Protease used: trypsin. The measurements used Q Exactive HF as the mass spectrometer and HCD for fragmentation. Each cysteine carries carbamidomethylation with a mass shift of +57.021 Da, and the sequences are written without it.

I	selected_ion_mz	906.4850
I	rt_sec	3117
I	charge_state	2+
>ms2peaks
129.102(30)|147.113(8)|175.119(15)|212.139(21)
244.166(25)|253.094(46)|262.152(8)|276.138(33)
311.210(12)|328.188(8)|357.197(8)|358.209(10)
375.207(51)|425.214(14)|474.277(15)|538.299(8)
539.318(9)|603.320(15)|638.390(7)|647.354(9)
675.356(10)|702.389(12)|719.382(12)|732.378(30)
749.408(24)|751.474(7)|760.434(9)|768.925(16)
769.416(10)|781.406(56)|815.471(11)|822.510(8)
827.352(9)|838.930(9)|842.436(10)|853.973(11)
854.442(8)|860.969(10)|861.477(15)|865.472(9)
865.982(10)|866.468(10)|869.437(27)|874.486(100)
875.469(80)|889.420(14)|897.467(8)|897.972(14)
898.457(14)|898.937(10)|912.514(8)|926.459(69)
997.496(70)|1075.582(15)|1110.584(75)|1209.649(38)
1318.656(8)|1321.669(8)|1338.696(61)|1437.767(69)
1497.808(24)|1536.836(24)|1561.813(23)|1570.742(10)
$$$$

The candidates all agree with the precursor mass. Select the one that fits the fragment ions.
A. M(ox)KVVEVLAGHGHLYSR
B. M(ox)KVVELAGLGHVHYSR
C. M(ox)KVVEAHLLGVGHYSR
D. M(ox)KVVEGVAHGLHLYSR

The answer is A, M(ox)KVVEVLAGHGHLYSR. A count of matched b and y ions gives 22 for A, 13 for B, 13 for C and 15 for D.

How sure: secure
Assigned peaks: 175.119 y1, 262.152 y2, 425.214 y3, 538.299 y4, 675.356 y5, 732.378 y6, 869.437 y7, 926.459 y8, 997.496 y9, 1110.584 y10, 1209.649 y11, 1338.696 y12, 1437.767 y13, 719.382 y13(2+), 1536.836 y14, 768.925 y14(2+), 276.138 b2, 375.207 b3, 474.277 b4, 603.320 b5, 702.389 b6, 815.471 b7, 1321.669 y12-NH3, 212.139 b2-CH4SO, 311.210 b3-CH4SO, 357.197 b3-H2O, 539.318 b5-CH4SO, 638.390 b6-CH4SO, 751.474 b7-CH4SO, 822.510 b8-CH4SO, 874.486 prec-CH4SO(2+), 897.972 prec-NH3(2+), 328.188 internal-VVE